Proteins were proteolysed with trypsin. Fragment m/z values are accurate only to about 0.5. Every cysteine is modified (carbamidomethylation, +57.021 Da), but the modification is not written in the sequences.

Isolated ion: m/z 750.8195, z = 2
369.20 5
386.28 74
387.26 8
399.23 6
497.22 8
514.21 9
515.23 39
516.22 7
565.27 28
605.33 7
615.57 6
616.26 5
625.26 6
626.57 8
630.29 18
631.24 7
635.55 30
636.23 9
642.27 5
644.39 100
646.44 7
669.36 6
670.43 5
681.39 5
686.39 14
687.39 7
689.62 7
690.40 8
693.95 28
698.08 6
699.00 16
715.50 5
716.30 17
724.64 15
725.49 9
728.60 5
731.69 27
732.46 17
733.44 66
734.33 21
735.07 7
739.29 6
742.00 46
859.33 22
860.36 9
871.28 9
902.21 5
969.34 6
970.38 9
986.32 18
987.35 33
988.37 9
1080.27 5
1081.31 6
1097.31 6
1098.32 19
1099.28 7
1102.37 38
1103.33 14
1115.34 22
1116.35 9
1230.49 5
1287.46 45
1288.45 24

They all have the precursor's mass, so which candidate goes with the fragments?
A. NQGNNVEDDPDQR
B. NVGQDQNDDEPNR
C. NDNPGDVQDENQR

Pick B, NVGQDQNDDEPNR.

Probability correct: 99%
Matched peaks: y(3)+ 386.28; y(4)+ 515.23; y(5)+ 630.29; y(7)+ 859.33; y(8)+ 987.35; y(9)+ 1102.37; y(10)+ 1230.49; y(11)+ 1287.46; y(11)++ 644.39; y(12)++ 693.95; b(4)+ 399.23; b(5)+ 514.21; b(6)+ 642.27; b(8)+ 871.28; b(9)+ 986.32; b(10)+ 1115.34; y(3)-NH3+ 369.20; y(8)-NH3+ 970.38; b(6)-NH3+ 625.26; b(7)-NH3+ 739.29; b(10)-H2O+ 1097.31; b(10)-NH3+ 1098.32; precursor-H2O++ 742.00; y(3)+ M+1 387.26; y(4)+ M+1 516.22; y(5)+ M+1 631.24; y(7)+ M+1 860.36; y(8)+ M+1 988.37; b(10)-NH3+ M+1 1099.28; y(9)+ M+1 1103.33; b(10)+ M+1 1116.35; y(11)+ M+1 1288.45